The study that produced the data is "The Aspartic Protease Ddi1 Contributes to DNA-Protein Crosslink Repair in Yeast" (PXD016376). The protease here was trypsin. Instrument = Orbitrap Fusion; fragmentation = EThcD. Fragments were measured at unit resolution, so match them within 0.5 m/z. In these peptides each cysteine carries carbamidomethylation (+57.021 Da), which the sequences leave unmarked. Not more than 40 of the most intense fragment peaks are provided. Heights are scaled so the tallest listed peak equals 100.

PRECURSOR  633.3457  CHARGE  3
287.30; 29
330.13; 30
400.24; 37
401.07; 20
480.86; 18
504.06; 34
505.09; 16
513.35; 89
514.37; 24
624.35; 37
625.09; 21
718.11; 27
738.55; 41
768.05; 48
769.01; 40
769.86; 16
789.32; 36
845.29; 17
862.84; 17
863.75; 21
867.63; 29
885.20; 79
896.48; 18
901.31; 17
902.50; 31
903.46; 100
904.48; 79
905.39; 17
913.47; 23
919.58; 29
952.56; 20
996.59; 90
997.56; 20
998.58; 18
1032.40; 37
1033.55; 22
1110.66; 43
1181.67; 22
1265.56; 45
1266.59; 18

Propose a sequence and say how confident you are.
RLILKPEENALTDEEK
ID confidence: secure, 99%

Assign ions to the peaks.
z8 903.46 | c8 996.59 | c4 513.35 | c15^2 885.20 | c9 1110.66 | c6 738.55 | b5 624.35 | z9 1032.40 | c3 400.24 | z7 789.32 | z4 504.06 | c7 867.63 | c2 287.30 | c10 1181.67 | z15^2 863.75

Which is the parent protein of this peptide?
Probable alpha-1,6-mannosyltransferase MNN11 (MNN11, P46985), residues 114 to 129.

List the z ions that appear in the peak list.
z4, z7, z8, z9 and z15.

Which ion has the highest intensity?
Peak m/z 903.46 -> z8: the last 8 residues (NALTDEEK), charge 1+.